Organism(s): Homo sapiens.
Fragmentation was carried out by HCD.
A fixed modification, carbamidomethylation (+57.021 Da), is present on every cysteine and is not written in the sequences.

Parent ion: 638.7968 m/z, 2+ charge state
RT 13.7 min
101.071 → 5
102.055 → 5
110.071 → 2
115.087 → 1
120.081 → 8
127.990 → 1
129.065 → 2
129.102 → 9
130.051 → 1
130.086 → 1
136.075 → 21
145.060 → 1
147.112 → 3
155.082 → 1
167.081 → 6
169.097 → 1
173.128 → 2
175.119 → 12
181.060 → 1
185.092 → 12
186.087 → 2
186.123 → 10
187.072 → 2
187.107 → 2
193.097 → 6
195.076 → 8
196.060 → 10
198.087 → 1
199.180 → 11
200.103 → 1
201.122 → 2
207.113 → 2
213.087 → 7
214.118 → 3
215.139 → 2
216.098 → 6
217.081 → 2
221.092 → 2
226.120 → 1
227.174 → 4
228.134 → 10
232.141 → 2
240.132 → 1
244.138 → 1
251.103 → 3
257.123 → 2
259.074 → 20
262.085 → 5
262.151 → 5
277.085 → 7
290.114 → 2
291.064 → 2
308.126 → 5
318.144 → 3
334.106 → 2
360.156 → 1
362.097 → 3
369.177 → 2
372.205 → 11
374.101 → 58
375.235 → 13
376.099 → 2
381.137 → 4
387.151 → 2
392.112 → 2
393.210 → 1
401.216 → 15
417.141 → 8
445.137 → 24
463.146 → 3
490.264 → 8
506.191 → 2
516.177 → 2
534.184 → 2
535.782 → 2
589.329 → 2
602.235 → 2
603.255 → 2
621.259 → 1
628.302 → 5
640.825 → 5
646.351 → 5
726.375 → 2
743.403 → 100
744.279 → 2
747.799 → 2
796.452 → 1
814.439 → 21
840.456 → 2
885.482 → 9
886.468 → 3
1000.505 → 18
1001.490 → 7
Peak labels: y1 +R at 175.119, y2 +S at 262.151, y3 +L at 375.235, y4 +D at 490.264, y5 +V at 589.329, y6 +G at 646.351, y7 +P at 743.403, y7^2 at 372.205, y8 +A at 814.439, y9 +A at 885.482, y10 +D at 1000.505, b2 +EM(ox) at 277.085, b3 +D at 392.112, b4 +A at 463.146, b5 +A at 534.184, y2-H2O at 244.138, y7-NH3 at 726.375, b2-CH4SO at 213.087, b2-H2O at 259.074, b3-H2O at 374.101, b4-H2O at 445.137, b5-H2O at 516.177, a1 at 102.055, a5 at 506.191, PG internal at 155.082, AP internal at 169.097, LS-CO internal at 173.128, DA internal at 187.072, LS internal at 201.122, APG internal at 226.120, AAP internal at 240.132, M(ox)DA internal at 334.106, PGVD internal at 369.177
Possible sequences:
* EM(ox)DAAPGVDLSR	99%
Modified residues: oxidation on M2
Formula: C51H85N15O21S
Explained intensity: 59%
Bonds covered: 10 of 11
Neutral mass: 1275.579 Da
Residues whose order the peaks leave open: E1-M2